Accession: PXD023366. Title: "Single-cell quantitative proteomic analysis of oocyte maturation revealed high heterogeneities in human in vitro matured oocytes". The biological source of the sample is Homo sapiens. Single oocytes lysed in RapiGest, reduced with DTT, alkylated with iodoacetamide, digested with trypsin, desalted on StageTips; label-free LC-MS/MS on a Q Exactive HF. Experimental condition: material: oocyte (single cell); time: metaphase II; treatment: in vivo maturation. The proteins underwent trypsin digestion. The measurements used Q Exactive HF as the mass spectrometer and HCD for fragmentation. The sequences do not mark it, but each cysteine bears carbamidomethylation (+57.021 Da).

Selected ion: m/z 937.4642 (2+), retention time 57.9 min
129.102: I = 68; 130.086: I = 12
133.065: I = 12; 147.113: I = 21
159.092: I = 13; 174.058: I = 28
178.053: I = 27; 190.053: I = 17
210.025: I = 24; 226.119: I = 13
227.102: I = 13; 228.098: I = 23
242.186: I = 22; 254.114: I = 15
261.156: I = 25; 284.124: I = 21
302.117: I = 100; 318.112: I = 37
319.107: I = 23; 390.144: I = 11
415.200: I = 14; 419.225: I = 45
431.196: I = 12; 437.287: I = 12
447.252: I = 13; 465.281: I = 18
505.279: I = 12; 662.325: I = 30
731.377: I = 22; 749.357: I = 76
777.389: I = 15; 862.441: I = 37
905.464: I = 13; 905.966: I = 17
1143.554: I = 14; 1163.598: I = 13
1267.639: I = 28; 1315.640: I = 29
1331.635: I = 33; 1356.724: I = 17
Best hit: (+42.01)-MQLKPM(+15.99)EINPEMLNK
Chance of being right: 70%
Not ruled out: (+42.01)-M(+15.99)QLKPMEINPEMLNK (prob. 25%)
The doubt is over which residue is modified.
From protein: Ubiquitin carboxyl-terminal hydrolase isozyme L1 (UCHL1, P09936)
Protein positions: 1-15
Species: Homo sapiens
Assigned peaks under the best match: y1 at 147.113; y2 at 261.156; y4 at 505.279; y6 at 731.377; y11 at 1331.635; b1 at 174.058; b2 at 302.117; b3 at 415.200; b9 at 1143.554; y1-H2O at 129.102; y1-NH3 at 130.086; y11-CH4SO at 1267.639; p-CH4SO^2+ at 905.464; p-CH4SO^2+ iso1 at 905.966